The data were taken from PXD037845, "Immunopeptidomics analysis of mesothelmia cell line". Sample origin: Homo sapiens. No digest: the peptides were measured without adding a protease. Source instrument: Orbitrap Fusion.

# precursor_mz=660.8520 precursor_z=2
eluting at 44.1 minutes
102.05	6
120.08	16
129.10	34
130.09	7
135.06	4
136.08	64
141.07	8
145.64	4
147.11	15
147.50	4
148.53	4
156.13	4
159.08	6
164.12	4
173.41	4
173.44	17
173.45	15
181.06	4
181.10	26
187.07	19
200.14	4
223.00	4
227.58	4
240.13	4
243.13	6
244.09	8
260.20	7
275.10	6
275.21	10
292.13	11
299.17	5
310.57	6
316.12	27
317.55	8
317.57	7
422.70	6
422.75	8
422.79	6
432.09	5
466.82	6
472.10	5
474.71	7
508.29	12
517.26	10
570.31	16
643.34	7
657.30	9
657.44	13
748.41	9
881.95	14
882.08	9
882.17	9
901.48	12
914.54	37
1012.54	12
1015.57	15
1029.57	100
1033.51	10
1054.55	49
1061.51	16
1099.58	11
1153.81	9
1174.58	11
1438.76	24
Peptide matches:
  YQDQEQRILK (confidence 0.99)
PTMs: none
Bond coverage: 6 of 9
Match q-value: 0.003
From protein: Double-stranded RNA-specific adenosine deaminase (ADAR, P55265)
Observed mass: 1319.689 Da
Residues whose order the peaks leave open: Y1-Q2, Q4-E5, Q6-R7
Fragment assignments: imm. E 102.05; y1-H2O 129.10; y1-NH3 130.09; imm. Y 136.08; y1 147.11; y2 260.20; b2-NH3 275.10; b2 292.13; b7^2 474.71; y9-H2O^2 570.31; y5 657.44; y7 914.54; y8-NH3 1012.54; y8 1029.57; a8 1033.51; b8 1061.51; b9 1174.58